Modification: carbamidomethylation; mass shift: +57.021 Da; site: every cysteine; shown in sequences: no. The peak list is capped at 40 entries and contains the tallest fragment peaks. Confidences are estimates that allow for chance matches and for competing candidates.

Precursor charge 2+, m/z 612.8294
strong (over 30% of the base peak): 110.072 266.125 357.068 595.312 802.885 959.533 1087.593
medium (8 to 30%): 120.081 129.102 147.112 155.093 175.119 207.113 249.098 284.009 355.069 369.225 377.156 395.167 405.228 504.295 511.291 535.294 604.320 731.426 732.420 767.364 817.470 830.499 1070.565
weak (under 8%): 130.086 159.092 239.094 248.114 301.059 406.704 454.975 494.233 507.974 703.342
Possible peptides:
1) HQEVNLVVMR - 99%
Precursor mass error: -0.2 ppm | Matched intensity: 57% | Cleavages seen: 7 of 9 | Taxon: Homo sapiens
Assignments:
- 110.072: immonium H
- 175.119: y1
- 248.114: b2-H2O
- 249.098: b2-NH3
- 266.125: b2
- 377.156: b3-H2O
- 395.167: b3
- 405.228: y3
- 494.233: b4
- 504.295: y4
- 535.294: y9-H2O++
- 604.320: prec-NH3++
- 731.426: y6
- 830.499: y7
- 959.533: y8
- 1070.565: y9-NH3
- 1087.593: y9

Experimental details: This one is from Homo sapiens. The spectra were recorded with HCD fragmentation.